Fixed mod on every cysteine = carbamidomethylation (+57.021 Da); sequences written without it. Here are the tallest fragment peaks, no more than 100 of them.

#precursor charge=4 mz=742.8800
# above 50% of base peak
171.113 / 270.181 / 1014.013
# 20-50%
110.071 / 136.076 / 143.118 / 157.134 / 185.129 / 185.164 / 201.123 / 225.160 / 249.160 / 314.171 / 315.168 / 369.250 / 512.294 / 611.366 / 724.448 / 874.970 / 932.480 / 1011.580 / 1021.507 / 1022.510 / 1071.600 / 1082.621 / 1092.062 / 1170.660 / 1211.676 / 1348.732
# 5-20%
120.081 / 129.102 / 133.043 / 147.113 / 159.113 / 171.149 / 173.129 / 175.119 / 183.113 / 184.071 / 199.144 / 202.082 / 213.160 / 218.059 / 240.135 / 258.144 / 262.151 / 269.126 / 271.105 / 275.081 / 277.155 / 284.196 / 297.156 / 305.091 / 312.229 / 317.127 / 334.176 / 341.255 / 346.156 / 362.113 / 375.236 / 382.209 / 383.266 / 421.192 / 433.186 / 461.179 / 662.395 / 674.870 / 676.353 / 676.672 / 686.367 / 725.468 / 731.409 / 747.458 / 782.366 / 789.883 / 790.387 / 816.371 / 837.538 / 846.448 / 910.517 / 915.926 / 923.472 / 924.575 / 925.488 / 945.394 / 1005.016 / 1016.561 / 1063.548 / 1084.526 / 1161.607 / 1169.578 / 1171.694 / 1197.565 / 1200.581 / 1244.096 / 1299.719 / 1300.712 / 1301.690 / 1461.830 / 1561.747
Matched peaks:
175.119,y1 +R
262.151,y2 +S
375.236,y3 +L
512.294,y4 +H
611.366,y5 +V
724.448,y6 +L
837.538,y7 +I
1082.621,y10 +ASS
1211.676,y11 +E
1348.732,y12 +H
674.870,y12++
1461.830,y13 +L
731.409,y13++
846.448,y15++ +TE
874.970,y16++ +G
932.480,y17++ +D
1014.013,y18++ +Y
676.353,y18+++
1063.548,y19++ +V
1092.062,y20++ +G
1200.581,y22++ +GC
1244.096,y23++ +S
171.113,b2 +VA
270.181,b3 +V
369.250,b4 +V
923.472,y17-H2O++
1005.016,y18-H2O++
143.118,a2
341.255,a4
171.149,int. VV-CO
173.129,int. LS-CO
183.113,int. LS-H2O
185.164,int. VL-CO
199.144,int. VV
201.123,int. LS
213.160,int. VL
218.059,int. GC
240.135,int. LSG-H2O
258.144,int. LSG
275.081,int. GCG
305.091,int. SGC
312.229,int. VVL
317.127,int. CGV
362.113,int. SGCG
383.266,int. AVVL
110.071,imm(H)
133.043,imm(C(cam))
136.076,imm(Y)
Top hit: VAVVLSGCGVYDGTELHEASSILVHLSR
Estimated confidence: near certain
Modifications: only the fixed ones
Chemical formula: C129H210N36O42S
Precursor mass error: -7.2 ppm
Matched intensity: 60%
Cleavages seen: 22 of 27
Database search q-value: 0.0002
Measured neutral mass: 2967.491 Da
Stretches of unproven order: V1-A2, G7-C8, T14-E15, A19-S21

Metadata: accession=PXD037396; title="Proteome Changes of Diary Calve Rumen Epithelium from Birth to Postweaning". The origin of the sample is Bos taurus. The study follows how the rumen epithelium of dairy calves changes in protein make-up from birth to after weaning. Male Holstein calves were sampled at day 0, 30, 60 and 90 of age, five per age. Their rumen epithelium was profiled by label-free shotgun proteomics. The sample: strain: Holstein; material: rumen epithelium. Proteolysis: trypsin. Instrument and fragmentation method: Q Exactive HF, HCD.